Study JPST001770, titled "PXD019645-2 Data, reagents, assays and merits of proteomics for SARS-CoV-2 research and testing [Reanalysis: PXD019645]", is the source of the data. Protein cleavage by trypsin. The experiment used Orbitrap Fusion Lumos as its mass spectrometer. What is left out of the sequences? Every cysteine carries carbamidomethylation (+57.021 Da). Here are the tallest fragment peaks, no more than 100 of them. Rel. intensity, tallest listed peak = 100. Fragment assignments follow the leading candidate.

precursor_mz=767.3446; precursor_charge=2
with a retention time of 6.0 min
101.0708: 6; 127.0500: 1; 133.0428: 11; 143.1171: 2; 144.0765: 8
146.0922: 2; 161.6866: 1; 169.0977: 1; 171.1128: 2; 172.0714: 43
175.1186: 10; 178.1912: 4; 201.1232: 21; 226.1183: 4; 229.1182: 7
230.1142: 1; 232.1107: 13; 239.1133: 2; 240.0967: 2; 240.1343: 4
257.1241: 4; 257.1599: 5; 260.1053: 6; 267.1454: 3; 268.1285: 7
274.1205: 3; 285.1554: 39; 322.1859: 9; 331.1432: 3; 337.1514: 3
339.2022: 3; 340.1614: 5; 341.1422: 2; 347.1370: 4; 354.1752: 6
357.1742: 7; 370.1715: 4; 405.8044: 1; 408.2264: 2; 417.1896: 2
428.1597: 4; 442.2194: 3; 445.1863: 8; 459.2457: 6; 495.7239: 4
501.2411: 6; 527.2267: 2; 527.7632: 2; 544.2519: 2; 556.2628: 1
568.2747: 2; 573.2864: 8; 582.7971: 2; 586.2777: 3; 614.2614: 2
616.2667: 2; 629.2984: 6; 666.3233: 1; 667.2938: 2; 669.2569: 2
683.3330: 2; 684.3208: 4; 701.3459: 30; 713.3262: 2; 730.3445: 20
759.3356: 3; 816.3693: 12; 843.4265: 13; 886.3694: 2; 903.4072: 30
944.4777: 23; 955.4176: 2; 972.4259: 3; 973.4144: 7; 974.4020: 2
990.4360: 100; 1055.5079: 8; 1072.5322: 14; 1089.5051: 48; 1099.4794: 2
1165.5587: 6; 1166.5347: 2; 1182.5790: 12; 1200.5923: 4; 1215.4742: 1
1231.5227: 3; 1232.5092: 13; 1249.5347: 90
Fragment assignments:
| m/z | ion |
|---|---|
| 175.12 | y1 +R |
| 322.19 | y2 +F |
| 459.25 | y3 +H |
| 573.29 | y4 +N |
| 701.35 | y5 +Q |
| 816.37 | y6 +D |
| 903.41 | y7 +S |
| 990.44 | y8 +S |
| 495.72 | y8 2+ |
| 1089.51 | y9 +V |
| 1249.53 | y10 +C |
| 172.07 | b2 +NG |
| 285.16 | b3 +I |
| 445.19 | b4 +C |
| 544.25 | b5 +V |
| 442.22 | y3-NH3 |
| 556.26 | y4-NH3 |
| 684.32 | y5-NH3 |
| 972.43 | y8-H2O |
| 973.41 | y8-NH3 |
| 1231.52 | y10-H2O |
| 1232.51 | y10-NH3 |
| 616.27 | y10-H2O 2+ |
| 267.15 | b3-H2O |
| 268.13 | b3-NH3 |
| 428.16 | b4-NH3 |
| 527.23 | b5-NH3 |
| 614.26 | b6-NH3 |
| 144.08 | a2 |
| 257.16 | a3 |
| 417.19 | a4 |
| 143.12 | internal GI-CO |
| 171.11 | internal GI |
| 232.11 | internal CV-CO |
| 260.11 | internal CV |
| 274.12 | internal IC |
| 331.14 | internal GIC |
| 347.14 | internal CVS |
| 101.07 | immonium Q |
| 133.04 | immonium C(cam) |
Sequence: NGICVSSDQNHFR
ID confidence: 0.99
PTMs: only the fixed ones
Bond coverage: 11 of 12
Residues the ladder does not order: N1-G2